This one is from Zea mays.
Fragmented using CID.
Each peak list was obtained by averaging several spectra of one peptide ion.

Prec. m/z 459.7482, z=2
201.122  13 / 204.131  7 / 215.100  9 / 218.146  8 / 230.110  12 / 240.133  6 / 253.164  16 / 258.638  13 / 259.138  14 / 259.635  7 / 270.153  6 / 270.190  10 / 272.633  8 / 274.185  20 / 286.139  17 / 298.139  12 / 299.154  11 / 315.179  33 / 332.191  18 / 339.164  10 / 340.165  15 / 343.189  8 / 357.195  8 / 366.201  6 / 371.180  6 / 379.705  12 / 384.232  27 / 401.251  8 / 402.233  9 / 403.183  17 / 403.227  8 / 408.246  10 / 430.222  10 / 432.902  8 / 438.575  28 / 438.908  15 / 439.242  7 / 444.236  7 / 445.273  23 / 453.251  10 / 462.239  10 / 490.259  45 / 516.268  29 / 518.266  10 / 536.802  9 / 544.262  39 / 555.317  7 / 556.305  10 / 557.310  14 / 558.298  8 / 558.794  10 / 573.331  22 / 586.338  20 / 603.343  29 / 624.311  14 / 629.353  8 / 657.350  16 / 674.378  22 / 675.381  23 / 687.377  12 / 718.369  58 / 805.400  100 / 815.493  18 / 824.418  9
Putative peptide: ISDISEVR
P(correct): 99%
Elemental formula: C38H67N11O15
Calculated monoisotopic mass: 917.4818 Da
Cleavages seen: 6 of 7
Stretches of unproven order: V7-R8
Annotated peaks: b2 = 201.122 | y2 = 274.185 | b3-18 = 298.139 | int(SDIS) = 403.183 | y3 = 403.227 | y4 = 490.259 | b5 = 516.268 | y5 = 603.343 | y6 = 718.369 | y7 = 805.400